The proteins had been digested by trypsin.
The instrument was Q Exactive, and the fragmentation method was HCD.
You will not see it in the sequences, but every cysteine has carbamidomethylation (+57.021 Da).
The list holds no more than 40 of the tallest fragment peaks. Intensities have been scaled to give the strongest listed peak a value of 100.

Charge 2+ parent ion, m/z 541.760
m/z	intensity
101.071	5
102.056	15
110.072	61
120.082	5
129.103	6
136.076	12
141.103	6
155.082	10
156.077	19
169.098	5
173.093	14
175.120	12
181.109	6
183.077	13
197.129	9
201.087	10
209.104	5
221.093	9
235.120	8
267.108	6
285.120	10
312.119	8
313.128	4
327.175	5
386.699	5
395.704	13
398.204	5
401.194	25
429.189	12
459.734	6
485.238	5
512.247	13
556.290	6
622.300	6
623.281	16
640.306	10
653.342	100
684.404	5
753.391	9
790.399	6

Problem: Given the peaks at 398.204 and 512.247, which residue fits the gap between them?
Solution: Observed difference: 114.043. Matching residue: asparagine (N). Residue mass: 114.043.

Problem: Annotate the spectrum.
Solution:
156.077 → y1 +H
285.120 → y2 +E
398.204 → y3 +I
512.247 → y4 +N
640.306 → y5 +Q
753.391 → y6 +I
201.087 → b2 +EA
267.108 → y2-H2O
622.300 → y5-H2O
623.281 → y5-NH3
183.077 → b2-H2O
312.119 → b3-H2O
102.056 → a1
173.093 → a2
485.238 → int EIQN
101.071 → Imm-Q
110.072 → Imm-H

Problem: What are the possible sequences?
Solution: EAEIQNIEH
Certainty: almost certain, 99%

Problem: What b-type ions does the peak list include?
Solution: b2.